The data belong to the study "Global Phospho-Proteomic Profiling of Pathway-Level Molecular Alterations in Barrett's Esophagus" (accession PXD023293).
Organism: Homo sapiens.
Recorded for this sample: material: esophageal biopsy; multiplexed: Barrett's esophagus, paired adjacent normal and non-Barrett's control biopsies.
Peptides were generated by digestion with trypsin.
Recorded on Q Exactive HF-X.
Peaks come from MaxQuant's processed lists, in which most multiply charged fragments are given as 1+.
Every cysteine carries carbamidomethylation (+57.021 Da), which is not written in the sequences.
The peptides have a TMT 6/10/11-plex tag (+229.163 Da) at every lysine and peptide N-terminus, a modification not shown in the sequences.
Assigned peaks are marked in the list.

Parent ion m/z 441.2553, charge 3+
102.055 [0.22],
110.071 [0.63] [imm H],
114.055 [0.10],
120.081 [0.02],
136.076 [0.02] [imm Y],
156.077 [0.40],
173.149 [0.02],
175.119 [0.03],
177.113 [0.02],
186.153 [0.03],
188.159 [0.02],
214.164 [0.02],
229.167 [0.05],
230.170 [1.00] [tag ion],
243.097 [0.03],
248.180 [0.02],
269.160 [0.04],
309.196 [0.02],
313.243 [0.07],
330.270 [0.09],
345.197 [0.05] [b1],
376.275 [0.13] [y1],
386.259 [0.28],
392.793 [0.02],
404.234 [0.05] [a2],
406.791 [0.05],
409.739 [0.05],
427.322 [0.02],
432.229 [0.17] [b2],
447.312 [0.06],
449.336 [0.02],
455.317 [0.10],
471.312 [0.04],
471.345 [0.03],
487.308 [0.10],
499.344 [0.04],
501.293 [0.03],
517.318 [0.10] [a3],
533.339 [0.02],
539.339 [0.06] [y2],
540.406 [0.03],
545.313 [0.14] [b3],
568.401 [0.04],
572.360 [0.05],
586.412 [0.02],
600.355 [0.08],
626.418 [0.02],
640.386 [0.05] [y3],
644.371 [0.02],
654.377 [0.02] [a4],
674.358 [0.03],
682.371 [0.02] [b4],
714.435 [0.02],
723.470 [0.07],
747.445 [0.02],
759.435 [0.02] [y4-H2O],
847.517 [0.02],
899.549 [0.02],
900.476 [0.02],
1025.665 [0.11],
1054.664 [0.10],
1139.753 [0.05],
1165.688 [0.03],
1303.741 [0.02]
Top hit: DSLHTYK
Assignment confidence: secure, 98%
Other candidates: -
Modifications: only the fixed ones | Formula: C54[13C]8H98N12[15N]2O17 | Calculated monoisotopic mass: 1320.7443 Da | Mass error: -0.2 ppm | Share of listed intensity explained: 47% | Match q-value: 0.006 | Residues whose order the peaks leave open: none